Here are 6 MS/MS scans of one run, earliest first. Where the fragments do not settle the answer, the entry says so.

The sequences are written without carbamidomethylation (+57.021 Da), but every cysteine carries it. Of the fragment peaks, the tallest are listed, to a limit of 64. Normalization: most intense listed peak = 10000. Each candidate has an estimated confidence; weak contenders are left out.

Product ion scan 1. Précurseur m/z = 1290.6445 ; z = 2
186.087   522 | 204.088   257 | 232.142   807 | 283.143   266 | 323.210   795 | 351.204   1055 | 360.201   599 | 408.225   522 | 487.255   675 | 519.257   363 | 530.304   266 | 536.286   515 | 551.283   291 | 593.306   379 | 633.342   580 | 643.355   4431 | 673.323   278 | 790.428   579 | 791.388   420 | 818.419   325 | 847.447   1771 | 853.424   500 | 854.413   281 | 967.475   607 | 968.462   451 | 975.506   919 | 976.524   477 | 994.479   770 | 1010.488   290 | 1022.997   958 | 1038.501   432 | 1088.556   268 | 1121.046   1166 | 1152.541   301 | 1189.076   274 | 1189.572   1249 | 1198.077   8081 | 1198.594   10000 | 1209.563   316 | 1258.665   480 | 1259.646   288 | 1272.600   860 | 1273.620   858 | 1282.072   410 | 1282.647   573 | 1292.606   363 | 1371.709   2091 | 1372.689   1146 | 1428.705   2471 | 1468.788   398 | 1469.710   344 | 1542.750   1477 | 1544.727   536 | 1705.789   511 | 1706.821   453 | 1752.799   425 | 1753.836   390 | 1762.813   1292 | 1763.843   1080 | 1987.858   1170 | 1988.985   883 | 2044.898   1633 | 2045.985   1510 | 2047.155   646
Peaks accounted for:
232.142,y2 +GR
360.201,y3 +Q
530.304,y5 +GL
643.355,y6 +P(+15.99)
790.428,y7 +F
847.447,y8 +G
975.506,y9 +Q
1258.665,y12 +P(+15.99)GL
1371.709,y13 +P(+15.99)
1428.705,y14 +G
1542.750,y15 +N
853.424,y16^2 +Y
994.479,y19^2 +PQG
1022.997,y20^2 +G
1121.046,y22^2 +PV
1198.077,y24^2 +PG
186.087,b2 +GQ
283.143,b3 +P
536.286,b6 +GPV
593.306,b7 +G
818.419,b9 +PQ
1038.501,b11 +GY
1152.541,b12 +N
1209.563,b13 +G
1189.572,y24-NH3^2
519.257,b6-NH3
673.323,b8-NH3
351.204,internal PGPV
408.225,internal PGPVG
Proposed sequence: GQPGPVGPQGYNGP(+15.99)P(+15.99)GLQGFP(+15.99)GLQGR [leaning]

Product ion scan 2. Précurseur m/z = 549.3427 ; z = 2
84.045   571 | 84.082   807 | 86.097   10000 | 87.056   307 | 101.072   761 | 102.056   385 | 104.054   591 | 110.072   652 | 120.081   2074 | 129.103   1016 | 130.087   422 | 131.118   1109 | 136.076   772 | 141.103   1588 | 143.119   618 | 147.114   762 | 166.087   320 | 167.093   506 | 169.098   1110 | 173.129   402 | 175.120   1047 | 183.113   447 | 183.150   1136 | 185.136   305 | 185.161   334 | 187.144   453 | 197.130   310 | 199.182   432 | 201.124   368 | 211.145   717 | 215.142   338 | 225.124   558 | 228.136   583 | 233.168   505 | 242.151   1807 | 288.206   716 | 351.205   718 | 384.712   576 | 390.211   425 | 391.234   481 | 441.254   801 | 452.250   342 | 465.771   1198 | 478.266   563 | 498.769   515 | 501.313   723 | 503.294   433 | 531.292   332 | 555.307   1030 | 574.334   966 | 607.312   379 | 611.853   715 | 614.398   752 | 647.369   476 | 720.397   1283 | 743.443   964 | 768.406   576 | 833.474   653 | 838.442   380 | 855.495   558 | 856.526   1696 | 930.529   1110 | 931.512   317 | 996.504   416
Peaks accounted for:
175.120,y1 +R
288.206,y2 +L
501.313,y4 +GK(+27.99)
614.398,y5 +I
743.443,y6 +E
856.526,y7 +I
242.151,b2 +LQ
225.124,b2-NH3
84.045,Imm-E-H2O
86.097,Imm-L/I
101.072,Imm-Q
102.056,Imm-E
Proposed sequence: LQIEIGK(+27.99)LR [fairly confident]
Modifications: formylation on K7 | Monoisotopic mass: 1096.6604 Da | Intensity explained: 37% | Species: Homo sapiens | Residues the ladder does not order: L1-Q2, G6-K7

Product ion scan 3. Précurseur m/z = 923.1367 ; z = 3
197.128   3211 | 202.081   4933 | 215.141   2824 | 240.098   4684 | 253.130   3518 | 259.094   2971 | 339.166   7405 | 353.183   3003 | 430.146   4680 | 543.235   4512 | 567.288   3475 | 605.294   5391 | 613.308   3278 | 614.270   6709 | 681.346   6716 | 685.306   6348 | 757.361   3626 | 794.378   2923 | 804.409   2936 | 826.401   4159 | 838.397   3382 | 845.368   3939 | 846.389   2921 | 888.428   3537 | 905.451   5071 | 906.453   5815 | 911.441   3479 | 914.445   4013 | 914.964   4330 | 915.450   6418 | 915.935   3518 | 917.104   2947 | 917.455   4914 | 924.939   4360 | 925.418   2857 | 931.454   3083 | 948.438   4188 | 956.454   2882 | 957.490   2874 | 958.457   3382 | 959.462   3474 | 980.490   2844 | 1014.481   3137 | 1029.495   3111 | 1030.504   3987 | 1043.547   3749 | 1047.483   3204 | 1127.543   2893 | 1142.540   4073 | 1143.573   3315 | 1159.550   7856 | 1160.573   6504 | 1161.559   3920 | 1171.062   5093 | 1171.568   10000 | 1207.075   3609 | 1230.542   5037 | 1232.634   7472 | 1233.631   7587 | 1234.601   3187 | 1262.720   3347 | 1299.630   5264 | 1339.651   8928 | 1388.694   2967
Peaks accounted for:
567.288,y4
845.368,y6 +YD
958.457,y7 +L
1029.495,y8 +A
1171.062,y20^2
905.451,b17^2
1043.547,b19^2 +LY
240.098,b2-NH3
339.166,b3-NH3
804.409,b15-H2O^2
917.455,precursor-NH3^3
959.462,y7+i
1030.504,y8+i
1171.568,y20^2+i
Proposed sequence: QQVAPTDDETGK(+14.02)ELVLALYDYQEK [doubtful] or QQVAPTDDE(+14.02)TGKELVLALYDYQEK [doubtful] or QQVAPTDDETGKE(+14.02)LVLALYDYQEK [doubtful]

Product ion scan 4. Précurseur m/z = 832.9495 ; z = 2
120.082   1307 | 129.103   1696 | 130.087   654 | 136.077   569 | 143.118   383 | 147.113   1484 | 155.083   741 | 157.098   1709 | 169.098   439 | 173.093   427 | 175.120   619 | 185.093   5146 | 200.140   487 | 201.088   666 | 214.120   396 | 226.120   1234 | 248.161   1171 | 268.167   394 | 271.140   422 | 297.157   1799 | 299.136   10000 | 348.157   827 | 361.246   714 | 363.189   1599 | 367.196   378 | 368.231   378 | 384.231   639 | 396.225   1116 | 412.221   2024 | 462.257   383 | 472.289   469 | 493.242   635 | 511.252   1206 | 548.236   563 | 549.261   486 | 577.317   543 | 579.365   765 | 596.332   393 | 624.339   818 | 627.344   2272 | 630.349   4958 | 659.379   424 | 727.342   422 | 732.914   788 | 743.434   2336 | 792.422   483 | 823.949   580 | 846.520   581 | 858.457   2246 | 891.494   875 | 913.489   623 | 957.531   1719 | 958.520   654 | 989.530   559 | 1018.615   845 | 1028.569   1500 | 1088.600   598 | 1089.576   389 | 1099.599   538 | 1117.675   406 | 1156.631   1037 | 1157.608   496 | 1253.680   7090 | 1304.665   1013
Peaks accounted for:
147.113,y1 +K
363.189,y3 +SE
462.257,y4 +V
630.349,y6 +PA
743.434,y7 +L
858.457,y8 +D
957.531,y9 +V
1028.569,y10 +A
1099.599,y11 +A
1156.631,y12 +G
1253.680,y13 +P
627.344,y13^2
185.093,b2 +(+27.99)-GV
299.136,b3 +N
412.221,b4 +L
129.103,y1-H2O
130.087,y1-NH3
157.098,a2
271.140,a3
823.949,precursor-H2O^2
155.083,internal PG
169.098,internal PA
214.120,internal VN
226.120,internal PGA
268.167,internal LPG
297.157,internal PGAA
396.225,internal PGAAV
511.252,internal PGAAVD
Proposed sequence: (+27.99)-GVNLPGAAVDLPAVSEK [fairly confident]
Modifications: formylation on the N-terminus | Monoisotopic mass: 1663.8781 Da | Intensity explained: 72% | Species: Homo sapiens | Residues the ladder does not order: G1-V2, P12-A13, S15-E16

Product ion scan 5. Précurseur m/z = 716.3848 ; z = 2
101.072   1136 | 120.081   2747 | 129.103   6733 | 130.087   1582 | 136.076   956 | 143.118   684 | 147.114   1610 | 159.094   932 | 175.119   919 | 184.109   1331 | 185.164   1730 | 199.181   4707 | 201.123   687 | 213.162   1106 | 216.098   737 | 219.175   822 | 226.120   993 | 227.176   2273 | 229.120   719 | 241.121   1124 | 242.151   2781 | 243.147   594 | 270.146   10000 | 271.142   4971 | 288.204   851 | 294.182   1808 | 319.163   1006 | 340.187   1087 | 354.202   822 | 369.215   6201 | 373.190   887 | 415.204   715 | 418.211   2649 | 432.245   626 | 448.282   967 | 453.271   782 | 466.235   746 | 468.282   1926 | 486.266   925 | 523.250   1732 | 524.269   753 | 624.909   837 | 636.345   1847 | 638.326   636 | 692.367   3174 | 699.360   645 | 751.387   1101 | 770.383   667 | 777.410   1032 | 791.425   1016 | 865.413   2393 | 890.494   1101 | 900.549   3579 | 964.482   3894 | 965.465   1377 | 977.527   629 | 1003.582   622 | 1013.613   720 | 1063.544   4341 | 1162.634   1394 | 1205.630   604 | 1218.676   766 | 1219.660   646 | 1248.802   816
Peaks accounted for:
147.114,y1 +K
294.182,y2 +F
466.235,y4 +GD
523.250,y5 +G
636.345,y6 +L
865.413,y8 +ND
964.482,y9 +V
1063.544,y10 +V
270.146,b3 +(+27.99)-GAL
369.215,b4 +V
468.282,b5 +V
129.103,y1-H2O
130.087,y1-NH3
242.151,a3
120.081,Imm-F
Proposed sequence: (+27.99)-GALVVVNDLGGDFK [fairly confident]
Modifications: formylation on the N-terminus | Monoisotopic mass: 1430.7405 Da | Intensity explained: 46% | Species: Homo sapiens | Residues the ladder does not order: G1-L3, N7-D8, G11-D12

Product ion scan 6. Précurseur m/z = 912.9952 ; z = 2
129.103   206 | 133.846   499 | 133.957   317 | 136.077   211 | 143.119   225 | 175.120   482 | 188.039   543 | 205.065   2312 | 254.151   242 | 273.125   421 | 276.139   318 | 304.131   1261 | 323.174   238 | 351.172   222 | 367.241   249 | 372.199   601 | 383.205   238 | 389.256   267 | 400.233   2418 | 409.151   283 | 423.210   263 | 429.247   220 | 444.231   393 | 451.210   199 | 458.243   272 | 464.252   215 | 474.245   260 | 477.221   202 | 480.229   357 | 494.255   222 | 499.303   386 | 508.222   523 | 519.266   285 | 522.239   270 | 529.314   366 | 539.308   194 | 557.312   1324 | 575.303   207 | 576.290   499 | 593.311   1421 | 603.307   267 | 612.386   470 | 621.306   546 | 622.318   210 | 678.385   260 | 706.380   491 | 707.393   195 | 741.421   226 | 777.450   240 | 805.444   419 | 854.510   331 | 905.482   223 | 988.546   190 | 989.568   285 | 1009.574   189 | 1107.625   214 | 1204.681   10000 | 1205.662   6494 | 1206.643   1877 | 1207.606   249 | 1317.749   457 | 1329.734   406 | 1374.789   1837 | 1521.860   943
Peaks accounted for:
175.120,y1 +R
400.233,y3 +PQ
499.303,y4 +V
612.386,y5 +L
741.421,y6 +E
854.510,y7 +L
1107.625,y10 +D(-18.01)GV
1204.681,y11 +P
1317.749,y12 +I
1374.789,y13 +G
1521.860,y14 +F
205.065,b2 +GM(+15.99)
304.131,b3 +V
451.210,b4 +F
508.222,b5 +G
621.306,b6 +I
383.205,y3-NH3
557.312,b6-CH4SO
603.307,b6-H2O
276.139,a3
423.210,a4
480.229,a5
593.311,a6
464.252,internal PD(-18.01)GVL
Proposed sequence: GM(+15.99)VFGIPD(-18.01)GVLELVPQR [fairly confident]
Modifications: oxidation on M2 and dehydration on D8 | Monoisotopic mass: 1823.9604 Da | Intensity explained: 58% | Species: Homo sapiens | Residues the ladder does not order: G1-M2, D8-V10, P15-Q16

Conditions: The biological source of the sample is Homo sapiens. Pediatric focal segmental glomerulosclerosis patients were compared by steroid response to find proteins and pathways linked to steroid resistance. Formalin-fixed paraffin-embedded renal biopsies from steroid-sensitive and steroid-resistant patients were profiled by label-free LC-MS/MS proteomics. FFPE sections deparaffinized (xylene, ethanol series), lysed/reduced/alkylated at 99°C, trypsin digested, C18 desalted; EASY-nLC 1200 C18 75 min gradient on Q Exactive HF-X, DDA, HCD. Sample details: material: kidney biopsy, formalin-fixed paraffin-embedded; clinical group: focal segmental glomerulosclerosis (children). Digestion protease: trypsin. MS/MS fragmentation: HCD.